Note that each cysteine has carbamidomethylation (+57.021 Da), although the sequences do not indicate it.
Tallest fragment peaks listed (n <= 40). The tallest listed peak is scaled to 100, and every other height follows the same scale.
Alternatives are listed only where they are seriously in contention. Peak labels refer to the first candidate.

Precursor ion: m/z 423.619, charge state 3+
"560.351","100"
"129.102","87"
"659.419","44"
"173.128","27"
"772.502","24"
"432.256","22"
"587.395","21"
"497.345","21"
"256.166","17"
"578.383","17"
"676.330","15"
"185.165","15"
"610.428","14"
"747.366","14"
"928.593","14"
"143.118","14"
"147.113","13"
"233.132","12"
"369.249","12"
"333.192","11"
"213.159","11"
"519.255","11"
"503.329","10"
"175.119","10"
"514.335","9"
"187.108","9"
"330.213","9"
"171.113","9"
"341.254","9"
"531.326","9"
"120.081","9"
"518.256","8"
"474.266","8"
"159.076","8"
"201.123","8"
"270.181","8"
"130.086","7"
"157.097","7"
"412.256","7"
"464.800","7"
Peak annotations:
147.113,y1
503.329,y4
560.351,y5
659.419,y6
330.213,y6^2
772.502,y7
928.593,y9
464.800,y9^2
514.335,y10^2
578.383,y11^2
341.254,b3
497.345,b5
610.428,b6
129.102,y1-18
130.086,y1-17
157.097,int(VG)
173.128,int(SL-28)
185.165,int(VL-28)
201.123,int(SL)
213.159,int(VL)
256.166,int(VGV)
270.181,int(GVL)
369.249,int(VGVL)
Peptide candidates: {"IKVGVLVGSLRK": 0.99}
Modified residues: none
Chemical formula: C58H109N17O14
Monoisotopic mass: 1267.8340 Da
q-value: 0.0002
Neutral mass: 1267.835 Da

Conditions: The protease used was trypsin. Fragmentation by HCD; spectra measured on Orbitrap Exploris 480.